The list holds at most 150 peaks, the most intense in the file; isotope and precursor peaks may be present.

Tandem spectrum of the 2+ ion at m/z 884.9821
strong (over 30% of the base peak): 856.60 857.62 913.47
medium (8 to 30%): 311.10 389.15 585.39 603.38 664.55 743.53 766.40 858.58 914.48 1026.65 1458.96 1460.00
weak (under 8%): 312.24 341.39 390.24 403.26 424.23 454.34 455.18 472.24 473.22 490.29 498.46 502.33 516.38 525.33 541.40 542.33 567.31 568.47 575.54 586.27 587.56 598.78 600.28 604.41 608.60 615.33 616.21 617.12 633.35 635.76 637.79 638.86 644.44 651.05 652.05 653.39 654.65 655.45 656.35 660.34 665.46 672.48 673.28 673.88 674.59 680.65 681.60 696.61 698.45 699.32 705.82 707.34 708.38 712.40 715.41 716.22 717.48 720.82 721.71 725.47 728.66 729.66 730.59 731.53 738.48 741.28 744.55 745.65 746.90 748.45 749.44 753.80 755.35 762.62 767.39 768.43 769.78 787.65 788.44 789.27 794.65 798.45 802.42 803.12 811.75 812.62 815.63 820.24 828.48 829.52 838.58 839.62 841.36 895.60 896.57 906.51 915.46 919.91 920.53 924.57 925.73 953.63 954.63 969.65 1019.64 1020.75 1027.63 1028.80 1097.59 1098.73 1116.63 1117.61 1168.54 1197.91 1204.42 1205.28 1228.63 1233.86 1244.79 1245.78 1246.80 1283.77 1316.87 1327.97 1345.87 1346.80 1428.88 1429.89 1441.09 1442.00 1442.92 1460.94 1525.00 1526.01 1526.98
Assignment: KLVLSMALPYQTIYE
Chance of being right: 99%
Competing matches: none in contention
Precursor mass error: +0.9 ppm | Explained intensity: 54% | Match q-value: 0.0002 | Neutral mass: 1767.950 Da | Residues the ladder does not order: K1-L4, P9-Y10, Y14-E15
Assigned peaks:
311.10	y2
454.34	b4
455.18	b4 M+1
541.40	b5
655.45	b6-NH3
656.35	b6-NH3 M+1
664.55	b12-H2O 2+
672.48	b6
725.47	b7-H2O
743.53	b7
744.55	b7 M+1
798.45	y6-H2O
838.58	b8-H2O
856.60	b8
857.62	b8 M+1
913.47	y7
914.48	y7 M+1
1026.65	y8
1027.63	y8 M+1
1097.59	y9
1098.73	b10-H2O
1116.63	b10
1117.61	b10 M+1
1244.79	b11
1245.78	b11 M+1
1345.87	b12
1346.80	b12 M+1
1458.96	b13
1460.00	b13 M+1

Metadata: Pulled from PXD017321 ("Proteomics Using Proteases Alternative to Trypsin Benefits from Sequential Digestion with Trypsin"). This sample is of Schizosaccharomyces pombe OY26 origin. The sample: strain: oy26; material: whole cell lysate; extract: in-gel digest with GluC. Protease: Glu-C. Acquired on LTQ Orbitrap Elite with CID. Fragment m/z values are accurate only to about 0.5.